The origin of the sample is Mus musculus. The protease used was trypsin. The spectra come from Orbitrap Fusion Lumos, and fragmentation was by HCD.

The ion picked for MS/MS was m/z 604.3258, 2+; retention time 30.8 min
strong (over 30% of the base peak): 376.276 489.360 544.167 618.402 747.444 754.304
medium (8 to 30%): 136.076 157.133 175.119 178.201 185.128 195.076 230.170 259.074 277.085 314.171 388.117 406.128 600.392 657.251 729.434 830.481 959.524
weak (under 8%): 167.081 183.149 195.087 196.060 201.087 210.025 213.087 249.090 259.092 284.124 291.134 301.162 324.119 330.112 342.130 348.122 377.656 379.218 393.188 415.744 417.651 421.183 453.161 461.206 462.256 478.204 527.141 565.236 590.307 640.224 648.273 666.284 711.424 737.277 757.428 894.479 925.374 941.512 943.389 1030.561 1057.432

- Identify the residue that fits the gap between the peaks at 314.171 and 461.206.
  The separation is 147.035, consistent with methionine (M) with oxidation at residue mass 147.035.

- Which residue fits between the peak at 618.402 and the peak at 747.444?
  The spacing of 129.042 matches glutamate (E), whose residue mass is 129.043.

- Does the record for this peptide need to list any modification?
  Yes. Mods: oxidation on M4 and a TMT 6/10/11-plex tag on K8.

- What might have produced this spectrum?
  LAEM(ox)EEIK(tmt) [0.99]

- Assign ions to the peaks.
  y(1)+ = 376.276, y(2)+ = 489.360, y(4)+ = 747.444, y(3)+ = 618.402, internal EM(ox)-H2O = 259.074, y(5)-CH4SO+ = 830.481, b(2)+ = 185.128, y(4)-H2O+ = 729.434, intact tag = 230.170, a(2)+ = 157.133, internal EM(ox) = 277.085, y(3)-H2O+ = 600.392, b(3)+ = 314.171, internal EM(ox)E-H2O = 388.117, internal EM(ox)E = 406.128, y(6)-CH4SO+ = 959.524, y(5)+ = 894.479, internal AEM(ox) = 348.122, internal AE = 201.087, internal EE = 259.092, internal EM(ox)-CO = 249.090, y(7)-CH4SO+ = 1030.561, internal AEM(ox)-H2O = 330.112, b(4)+ = 461.206

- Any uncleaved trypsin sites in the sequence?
  Zero.

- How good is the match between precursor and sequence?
  The calculated m/z is 604.3257, so the error is +0.1 ppm.